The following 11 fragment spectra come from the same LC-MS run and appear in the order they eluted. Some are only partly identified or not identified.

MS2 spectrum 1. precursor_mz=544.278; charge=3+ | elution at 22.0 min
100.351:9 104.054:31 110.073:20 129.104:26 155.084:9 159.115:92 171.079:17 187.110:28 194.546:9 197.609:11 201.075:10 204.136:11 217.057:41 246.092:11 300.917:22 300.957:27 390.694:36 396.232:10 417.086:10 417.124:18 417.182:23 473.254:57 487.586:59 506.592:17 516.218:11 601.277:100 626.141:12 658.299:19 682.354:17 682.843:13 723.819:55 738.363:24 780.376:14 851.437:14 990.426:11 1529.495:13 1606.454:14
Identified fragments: none
Interpretation: no reliable match

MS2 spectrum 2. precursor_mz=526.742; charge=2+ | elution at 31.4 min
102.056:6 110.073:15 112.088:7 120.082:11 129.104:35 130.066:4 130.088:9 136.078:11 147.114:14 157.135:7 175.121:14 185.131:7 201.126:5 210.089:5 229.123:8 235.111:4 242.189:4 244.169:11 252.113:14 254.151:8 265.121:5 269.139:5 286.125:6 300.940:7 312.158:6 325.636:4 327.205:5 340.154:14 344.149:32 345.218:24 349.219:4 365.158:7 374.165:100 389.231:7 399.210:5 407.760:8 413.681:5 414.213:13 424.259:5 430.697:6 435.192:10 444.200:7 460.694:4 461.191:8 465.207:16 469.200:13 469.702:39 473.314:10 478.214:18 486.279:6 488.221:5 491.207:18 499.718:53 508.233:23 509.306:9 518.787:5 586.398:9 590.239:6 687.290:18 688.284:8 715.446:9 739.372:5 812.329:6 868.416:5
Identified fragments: none
Interpretation: unknown

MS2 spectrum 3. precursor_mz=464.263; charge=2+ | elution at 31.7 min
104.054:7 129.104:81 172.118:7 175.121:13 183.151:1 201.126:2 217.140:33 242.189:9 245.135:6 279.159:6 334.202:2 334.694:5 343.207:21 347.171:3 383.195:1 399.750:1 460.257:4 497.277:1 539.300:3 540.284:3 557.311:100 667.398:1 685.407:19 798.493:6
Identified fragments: none
Interpretation: no peptide assigned

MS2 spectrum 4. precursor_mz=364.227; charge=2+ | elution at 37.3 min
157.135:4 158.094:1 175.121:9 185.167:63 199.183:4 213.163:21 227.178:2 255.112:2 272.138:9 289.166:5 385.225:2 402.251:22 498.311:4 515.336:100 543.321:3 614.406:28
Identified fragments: a2 (157.14); y5 (543.32)
Interpretation: AIPDLAK (confidence 0.50)

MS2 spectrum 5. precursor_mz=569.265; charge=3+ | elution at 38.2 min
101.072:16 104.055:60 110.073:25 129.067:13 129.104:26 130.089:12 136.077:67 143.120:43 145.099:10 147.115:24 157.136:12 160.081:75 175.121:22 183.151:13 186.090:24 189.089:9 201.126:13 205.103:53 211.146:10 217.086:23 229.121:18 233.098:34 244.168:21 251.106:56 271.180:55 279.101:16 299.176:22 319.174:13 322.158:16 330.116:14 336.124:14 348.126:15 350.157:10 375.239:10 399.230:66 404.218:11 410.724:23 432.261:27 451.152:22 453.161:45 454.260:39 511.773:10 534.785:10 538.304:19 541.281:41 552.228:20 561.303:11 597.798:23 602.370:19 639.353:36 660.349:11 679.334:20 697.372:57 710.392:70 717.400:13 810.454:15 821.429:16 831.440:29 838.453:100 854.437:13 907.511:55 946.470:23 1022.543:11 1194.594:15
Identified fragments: none
Interpretation: no reliable match

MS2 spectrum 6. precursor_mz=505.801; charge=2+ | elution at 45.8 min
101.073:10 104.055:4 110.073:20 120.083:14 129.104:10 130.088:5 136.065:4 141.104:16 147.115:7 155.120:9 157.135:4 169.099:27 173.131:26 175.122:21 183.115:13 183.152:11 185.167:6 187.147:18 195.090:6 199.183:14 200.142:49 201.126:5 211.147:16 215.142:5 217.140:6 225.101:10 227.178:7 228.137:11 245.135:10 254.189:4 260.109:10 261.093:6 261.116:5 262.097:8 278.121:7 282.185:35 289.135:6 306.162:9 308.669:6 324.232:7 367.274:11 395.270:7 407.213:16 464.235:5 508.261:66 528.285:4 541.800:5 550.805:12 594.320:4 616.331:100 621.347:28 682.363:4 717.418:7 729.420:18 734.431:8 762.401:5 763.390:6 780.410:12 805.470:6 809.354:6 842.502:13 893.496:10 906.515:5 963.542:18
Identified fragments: none
Interpretation: not identified

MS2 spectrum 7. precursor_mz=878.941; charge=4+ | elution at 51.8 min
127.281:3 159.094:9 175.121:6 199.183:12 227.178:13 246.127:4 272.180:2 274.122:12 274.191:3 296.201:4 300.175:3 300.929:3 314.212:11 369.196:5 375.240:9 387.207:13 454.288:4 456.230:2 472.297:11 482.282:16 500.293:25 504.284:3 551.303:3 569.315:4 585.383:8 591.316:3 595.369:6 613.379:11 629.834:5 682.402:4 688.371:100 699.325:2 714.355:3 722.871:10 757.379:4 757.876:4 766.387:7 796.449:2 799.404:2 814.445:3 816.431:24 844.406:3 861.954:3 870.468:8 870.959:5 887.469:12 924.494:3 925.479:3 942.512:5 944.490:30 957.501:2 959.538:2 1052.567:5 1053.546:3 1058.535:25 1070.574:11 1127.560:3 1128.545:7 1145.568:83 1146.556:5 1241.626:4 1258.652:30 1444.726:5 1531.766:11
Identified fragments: none
Interpretation: unassigned

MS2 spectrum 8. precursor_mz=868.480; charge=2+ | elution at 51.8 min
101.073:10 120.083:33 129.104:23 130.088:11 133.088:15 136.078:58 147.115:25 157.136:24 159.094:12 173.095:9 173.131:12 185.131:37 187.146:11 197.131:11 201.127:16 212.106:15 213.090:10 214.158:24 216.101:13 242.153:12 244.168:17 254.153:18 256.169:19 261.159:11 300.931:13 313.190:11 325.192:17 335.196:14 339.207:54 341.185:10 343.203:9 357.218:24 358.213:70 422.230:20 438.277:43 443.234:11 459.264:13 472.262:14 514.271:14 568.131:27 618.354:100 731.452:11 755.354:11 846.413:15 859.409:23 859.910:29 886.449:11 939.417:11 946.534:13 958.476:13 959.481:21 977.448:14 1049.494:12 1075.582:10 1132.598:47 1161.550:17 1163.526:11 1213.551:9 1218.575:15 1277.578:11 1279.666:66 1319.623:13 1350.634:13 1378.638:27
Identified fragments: none
Interpretation: none found

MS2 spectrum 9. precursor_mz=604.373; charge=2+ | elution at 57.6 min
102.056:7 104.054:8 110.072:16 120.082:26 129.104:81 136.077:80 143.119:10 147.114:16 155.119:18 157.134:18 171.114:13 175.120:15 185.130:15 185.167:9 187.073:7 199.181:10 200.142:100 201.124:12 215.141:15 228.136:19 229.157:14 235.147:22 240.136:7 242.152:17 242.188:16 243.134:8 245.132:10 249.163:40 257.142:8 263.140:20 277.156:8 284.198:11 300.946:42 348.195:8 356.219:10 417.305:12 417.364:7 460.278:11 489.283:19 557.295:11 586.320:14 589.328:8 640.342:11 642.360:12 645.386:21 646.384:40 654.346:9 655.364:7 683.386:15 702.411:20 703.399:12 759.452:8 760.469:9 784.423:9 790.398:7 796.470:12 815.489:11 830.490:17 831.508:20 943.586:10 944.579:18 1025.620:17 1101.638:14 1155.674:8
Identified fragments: none
Interpretation: no confident match

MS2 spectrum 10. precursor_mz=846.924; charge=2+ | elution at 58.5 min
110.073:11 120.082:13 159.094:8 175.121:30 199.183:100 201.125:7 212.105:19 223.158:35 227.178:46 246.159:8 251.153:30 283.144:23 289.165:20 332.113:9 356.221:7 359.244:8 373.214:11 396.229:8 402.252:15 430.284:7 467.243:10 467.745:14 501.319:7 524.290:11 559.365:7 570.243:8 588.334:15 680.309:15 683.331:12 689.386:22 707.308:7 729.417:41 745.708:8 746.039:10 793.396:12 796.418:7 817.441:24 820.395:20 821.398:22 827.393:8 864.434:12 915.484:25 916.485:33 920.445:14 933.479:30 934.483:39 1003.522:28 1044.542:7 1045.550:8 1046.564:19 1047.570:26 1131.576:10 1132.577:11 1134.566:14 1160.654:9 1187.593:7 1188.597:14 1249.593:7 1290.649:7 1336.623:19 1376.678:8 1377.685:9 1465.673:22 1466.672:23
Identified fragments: none
Interpretation: no reliable match

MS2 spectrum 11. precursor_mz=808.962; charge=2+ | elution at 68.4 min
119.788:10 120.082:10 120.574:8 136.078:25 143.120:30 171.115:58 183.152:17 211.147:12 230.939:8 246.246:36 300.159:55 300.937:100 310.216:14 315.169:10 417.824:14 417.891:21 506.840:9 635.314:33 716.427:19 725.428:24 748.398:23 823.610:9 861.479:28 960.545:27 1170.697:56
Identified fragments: imm(F) (120.08); a2 (143.12); b2 (171.12); internal-PI-CO (183.15); internal-PI (211.15); b3 (300.16); internal-PIV (310.22); y5 (635.31); y6 (748.40); y7 (861.48); y8 (960.55); y10 (1170.70)
Interpretation: GLEFPIVILPEFDK (confidence 0.99)
Elemental formula: C79H121N15O21
Calculated monoisotopic mass: 1615.8861 Da
Share of listed intensity explained: 55%
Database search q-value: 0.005

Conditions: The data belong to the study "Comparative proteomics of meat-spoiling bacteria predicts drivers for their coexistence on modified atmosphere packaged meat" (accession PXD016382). The sample: material: bacterial cells; medium: meat simulation medium; time: exponential growth phase. The sample was digested using trypsin. Precursors were fragmented using HCD; instrument: Q Exactive HF-X.